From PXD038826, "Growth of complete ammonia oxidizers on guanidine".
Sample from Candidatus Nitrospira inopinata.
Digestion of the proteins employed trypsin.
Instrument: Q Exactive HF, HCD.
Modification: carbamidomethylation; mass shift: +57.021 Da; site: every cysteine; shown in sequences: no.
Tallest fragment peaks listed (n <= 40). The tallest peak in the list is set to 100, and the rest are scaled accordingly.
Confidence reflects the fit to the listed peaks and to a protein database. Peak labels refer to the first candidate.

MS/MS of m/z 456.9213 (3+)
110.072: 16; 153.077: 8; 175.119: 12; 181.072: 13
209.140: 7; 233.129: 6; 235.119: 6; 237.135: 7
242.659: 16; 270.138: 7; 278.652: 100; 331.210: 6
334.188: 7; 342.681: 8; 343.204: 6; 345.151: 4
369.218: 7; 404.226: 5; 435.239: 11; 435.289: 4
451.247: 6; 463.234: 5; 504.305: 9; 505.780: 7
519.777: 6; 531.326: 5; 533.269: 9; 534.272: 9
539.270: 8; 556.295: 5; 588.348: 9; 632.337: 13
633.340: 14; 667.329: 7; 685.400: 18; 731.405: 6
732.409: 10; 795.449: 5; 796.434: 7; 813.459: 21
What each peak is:
- y(1) +R, 175.119
- y(3) +VG, 331.210
- y(5) +SI, 531.326
- y(6) +G, 588.348
- y(7) +P, 685.400
- y(7)^2+, 343.204
- y(8) +Q, 813.459
- b(4), 556.295
- b(4)^2+, 278.652
- b(5)^2+ +Q, 342.681
- b(8)^2+ +PGS, 463.234
- b(9)^2+ +I, 519.777
- y(8)-H2O, 795.449
- y(8)-NH3, 796.434
- b(4)-NH3, 539.270
- b(4)-NH3^2+, 270.138
- b(5)-NH3, 667.329
- parent-NH3^3+, 451.247
Top hit: RRQDQPGSIVGR
How sure: almost certain
Next best: none close
Modified residues: none
Elemental formula: C55H97N23O18
Calculated mass: 1367.7382 Da
Mass error: +2.8 ppm
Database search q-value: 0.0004
Source protein: Putative Peptidase M16 (NITINOP_1497, A0A0S4KTF4)
Residues: 190-201
Neutral mass: 1367.742 Da
Residues whose order the peaks leave open: R1-D4, V10-G11